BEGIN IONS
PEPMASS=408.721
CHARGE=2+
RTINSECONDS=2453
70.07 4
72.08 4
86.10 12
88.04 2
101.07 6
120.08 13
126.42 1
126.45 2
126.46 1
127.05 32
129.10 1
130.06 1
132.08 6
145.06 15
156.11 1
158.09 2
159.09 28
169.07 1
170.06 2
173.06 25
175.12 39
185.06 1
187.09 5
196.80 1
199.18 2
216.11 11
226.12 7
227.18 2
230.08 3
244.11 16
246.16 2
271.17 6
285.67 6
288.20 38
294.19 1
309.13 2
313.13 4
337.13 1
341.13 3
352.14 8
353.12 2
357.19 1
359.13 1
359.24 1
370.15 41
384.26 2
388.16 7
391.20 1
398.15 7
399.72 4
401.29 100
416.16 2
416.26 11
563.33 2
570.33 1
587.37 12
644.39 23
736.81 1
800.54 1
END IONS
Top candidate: GDGWILR
Assignment confidence: near certain, 98%
Modifications: none; Calculated mass: 815.4290 Da; Share of listed intensity explained: 69%; Bond coverage: 5 of 6; Protein match: Uncharacterized protein (SMACR_03236, A0A8S9A1E8); Residues: 534-540; Protein's organism: Sordaria macrospora; Specificity: one end was not made by the enzyme
Assignments:
imm(L/I): 86.10
imm(D): 88.04
a2: 145.06
y1-17: 158.09
imm(W): 159.09
b2: 173.06
y1: 175.12
internal IL-28: 199.18
internal GW-28: 216.11
internal IL: 227.18
b3: 230.08
internal GW: 244.11
y2-17: 271.17
y4-17^2: 285.67
y2: 288.20
y4^2: 294.19
internal GWI: 357.19
internal DGW: 359.13
y3-17: 384.26
a4: 388.16
b4-18: 398.15
precursor-18^2: 399.72
y3: 401.29
b4: 416.16
y4-17: 570.33
y4: 587.37
y5: 644.39

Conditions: Species sampled: Sordaria macrospora. Experimental condition: strain: R19027 (wild type); genotype: wild type; genome: PRJNA391581; material: mycelium; time: 7 days; medium: BMM liquid medium; method: trypsin digestion, pH 8. The proteins underwent trypsin digestion.